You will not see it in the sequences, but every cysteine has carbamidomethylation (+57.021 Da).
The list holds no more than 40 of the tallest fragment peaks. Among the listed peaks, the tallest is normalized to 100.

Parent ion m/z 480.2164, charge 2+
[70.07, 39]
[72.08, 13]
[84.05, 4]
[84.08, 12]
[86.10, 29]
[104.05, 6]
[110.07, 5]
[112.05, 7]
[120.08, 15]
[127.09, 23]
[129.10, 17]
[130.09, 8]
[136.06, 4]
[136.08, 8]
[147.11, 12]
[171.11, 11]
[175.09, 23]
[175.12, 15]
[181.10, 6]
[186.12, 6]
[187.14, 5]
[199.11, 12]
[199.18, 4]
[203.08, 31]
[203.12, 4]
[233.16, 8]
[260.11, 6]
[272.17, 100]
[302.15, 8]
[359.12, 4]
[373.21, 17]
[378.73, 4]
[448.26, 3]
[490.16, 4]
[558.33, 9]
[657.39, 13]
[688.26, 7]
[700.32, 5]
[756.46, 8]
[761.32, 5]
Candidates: no peptide assigned
Observed mass: 958.418 Da

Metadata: Sample from Mus musculus. Sample conditions: material: retina; genotype: wild type; health: healthy; time: postnatal day 38; setting: dark rearing to postnatal day 28, then cyclic light rearing for 9 days; sex: male. Proteolysis: trypsin. Spectra were acquired by HCD fragmentation; the instrument was Q Exactive.